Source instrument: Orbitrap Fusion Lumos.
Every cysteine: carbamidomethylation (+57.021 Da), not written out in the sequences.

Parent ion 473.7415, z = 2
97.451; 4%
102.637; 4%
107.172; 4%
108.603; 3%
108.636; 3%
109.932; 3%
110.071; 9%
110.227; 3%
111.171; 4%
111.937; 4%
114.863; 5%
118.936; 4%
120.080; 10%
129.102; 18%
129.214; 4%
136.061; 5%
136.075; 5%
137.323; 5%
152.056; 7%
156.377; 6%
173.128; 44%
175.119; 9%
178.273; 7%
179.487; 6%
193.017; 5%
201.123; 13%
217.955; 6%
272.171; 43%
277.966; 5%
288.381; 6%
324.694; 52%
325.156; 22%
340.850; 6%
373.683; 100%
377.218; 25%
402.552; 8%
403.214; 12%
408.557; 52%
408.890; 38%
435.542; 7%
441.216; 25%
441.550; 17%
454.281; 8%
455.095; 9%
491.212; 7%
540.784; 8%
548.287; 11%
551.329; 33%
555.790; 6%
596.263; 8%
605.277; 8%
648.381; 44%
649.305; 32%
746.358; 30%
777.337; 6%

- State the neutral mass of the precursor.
  Evaluating 2 × (m/z − 1.00728) gives 945.468 Da.

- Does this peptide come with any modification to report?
  Yes. To report: phosphorylation on S6.

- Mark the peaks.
  175.119: y1 +R | 272.171: y2 +P | 649.305: y5 +PIS[+79.9663] | 325.156: y5^2+ | 746.358: y6 +P | 373.683: y6^2+ | 201.123: b2 +SI | 454.281: y4-H3PO4 | 551.329: y5-H3PO4 | 648.381: y6-H3PO4 | 324.694: y6-H3PO4^2+ | 377.218: b4-H2O | 173.128: a2

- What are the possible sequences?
  SIPPIS[+79.9663]PR (confidence 0.99)